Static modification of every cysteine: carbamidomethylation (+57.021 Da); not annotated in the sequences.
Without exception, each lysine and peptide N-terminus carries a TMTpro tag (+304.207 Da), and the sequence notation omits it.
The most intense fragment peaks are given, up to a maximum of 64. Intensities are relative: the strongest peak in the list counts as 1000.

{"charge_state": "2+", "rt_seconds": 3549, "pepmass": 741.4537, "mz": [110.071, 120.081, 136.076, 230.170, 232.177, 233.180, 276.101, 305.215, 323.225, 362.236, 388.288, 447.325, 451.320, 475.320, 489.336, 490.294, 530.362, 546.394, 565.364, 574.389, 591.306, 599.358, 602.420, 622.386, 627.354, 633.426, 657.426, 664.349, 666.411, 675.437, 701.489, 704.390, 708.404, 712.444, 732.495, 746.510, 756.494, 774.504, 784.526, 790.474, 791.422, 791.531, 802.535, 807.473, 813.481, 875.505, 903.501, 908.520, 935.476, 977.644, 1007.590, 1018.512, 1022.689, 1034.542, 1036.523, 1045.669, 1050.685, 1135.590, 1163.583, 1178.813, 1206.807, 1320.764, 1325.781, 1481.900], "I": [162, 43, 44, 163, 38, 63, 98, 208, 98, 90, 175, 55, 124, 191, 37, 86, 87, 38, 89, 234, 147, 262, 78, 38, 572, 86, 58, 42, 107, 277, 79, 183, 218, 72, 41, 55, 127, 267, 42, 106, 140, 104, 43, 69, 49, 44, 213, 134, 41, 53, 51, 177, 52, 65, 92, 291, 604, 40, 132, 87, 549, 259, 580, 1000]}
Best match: GLVTVKPC
Estimated confidence: confident, 99%
PTMs: only the fixed ones | Elemental formula: C54[13C]14H118N12[15N]4O17S | Precursor error: -0.3 ppm | Share of listed intensity explained: 40% | Bond coverage: 6 of 7 | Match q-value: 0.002
Peak annotations: 276.101 y2, 305.215 intact tag, 362.236 b1, 447.325 a2, 475.320 b2, 546.394 a3, 574.389 b3, 633.426 int. TVK, 657.426 b4-H2O, 675.437 b4, 708.404 y3, 732.495 int. VTVK, 746.510 a5, 756.494 b5-H2O, 774.504 b5, 807.473 y4, 908.520 y5, 1007.590 y6, 1178.813 a6, 1206.807 b6, 1481.900 precursor

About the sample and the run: The biological material was derived from Rattus norvegicus. Recorded for this sample: material: hippocampus; time: young adult (8 weeks old at start); tmt mix: ethanol gavage and water gavage rats; fraction: 16. The protease here was trypsin. MS/MS acquired on Q Exactive HF.